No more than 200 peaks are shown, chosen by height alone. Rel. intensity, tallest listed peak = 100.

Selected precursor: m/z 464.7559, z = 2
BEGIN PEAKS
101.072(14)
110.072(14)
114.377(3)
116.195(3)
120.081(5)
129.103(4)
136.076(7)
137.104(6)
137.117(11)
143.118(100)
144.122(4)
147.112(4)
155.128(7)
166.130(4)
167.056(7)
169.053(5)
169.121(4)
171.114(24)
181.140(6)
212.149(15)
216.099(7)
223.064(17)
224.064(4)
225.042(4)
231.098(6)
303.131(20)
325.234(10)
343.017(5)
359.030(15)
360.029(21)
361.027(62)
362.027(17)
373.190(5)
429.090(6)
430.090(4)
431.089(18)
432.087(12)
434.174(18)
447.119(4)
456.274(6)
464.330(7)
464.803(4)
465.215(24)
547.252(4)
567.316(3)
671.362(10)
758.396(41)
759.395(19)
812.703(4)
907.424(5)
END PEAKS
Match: AVSSQMIGK(+8)
Conf.: 99%
Modified residues: a heavy SILAC label on K9
Explained intensity: 49%
Bond coverage: 6 of 8
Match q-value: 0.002
From protein: Succinate--CoA ligase [ADP-forming] subunit beta, mitochondrial (SUCLA2, Q9P2R7)
Protein positions: 130-138
What each peak is: 101.072 -> imm Q, 137.117 -> y1-H2O, 143.118 -> a2, 144.122 -> a2 13C, 155.128 -> y1, 171.114 -> b2, 212.149 -> y2, 216.099 -> internal SQ, 303.131 -> internal SSQ, 325.234 -> y3, 373.190 -> internal QMI, 434.174 -> internal SSQM, 456.274 -> y4, 671.362 -> y6, 758.396 -> y7, 759.395 -> y7 13C

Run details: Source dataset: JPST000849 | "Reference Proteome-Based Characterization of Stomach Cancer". Sample from Homo sapiens. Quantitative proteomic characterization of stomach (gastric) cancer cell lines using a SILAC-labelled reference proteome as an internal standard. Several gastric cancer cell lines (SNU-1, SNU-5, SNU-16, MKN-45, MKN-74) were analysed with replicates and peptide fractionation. Sample details: strain: SNU-16; material: cells; health: stomach cancer; fraction: fraction 6. Proteolysis: trypsin. Spectra were acquired by HCD fragmentation; the instrument was Q Exactive.